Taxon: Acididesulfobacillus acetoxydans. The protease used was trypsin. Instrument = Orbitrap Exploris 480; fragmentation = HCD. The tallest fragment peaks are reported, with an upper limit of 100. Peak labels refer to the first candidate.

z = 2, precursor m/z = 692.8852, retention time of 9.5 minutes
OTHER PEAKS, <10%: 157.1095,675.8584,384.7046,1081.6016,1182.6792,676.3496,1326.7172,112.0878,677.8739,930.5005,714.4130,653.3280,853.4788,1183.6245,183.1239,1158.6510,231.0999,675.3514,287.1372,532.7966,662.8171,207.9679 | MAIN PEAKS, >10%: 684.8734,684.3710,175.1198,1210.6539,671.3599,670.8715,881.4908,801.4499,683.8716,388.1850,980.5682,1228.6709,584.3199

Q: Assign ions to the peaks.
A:
y1: 175.1198
y6: 714.4130
y7: 801.4499
y8: 930.5005
y11: 1228.6709
b5: 584.3199
b6: 671.3599
b7^2+: 384.7046
b8: 881.4908
b9: 980.5682
b10: 1081.6016
b11: 1210.6539
y1-H2O: 157.1095
y2-NH3: 287.1372
y3-NH3: 388.1850
b6-H2O: 653.3280
b10-NH3^2+: 532.7966
precursor-H2O^2+: 683.8716
precursor-NH3^2+: 684.3710
int TE: 231.0999
imm(R-NH3): 112.0878
precursor-NH3^2+ isotope: 684.8734

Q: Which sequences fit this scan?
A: RAVQESPIVTER
Match confidence: 99%

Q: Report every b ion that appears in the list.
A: b5, b6, b7, b8, b9, b10 and b11.

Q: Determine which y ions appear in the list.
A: y1, y6, y7, y8 and y11.

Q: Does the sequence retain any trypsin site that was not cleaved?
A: After R1; 1 in total.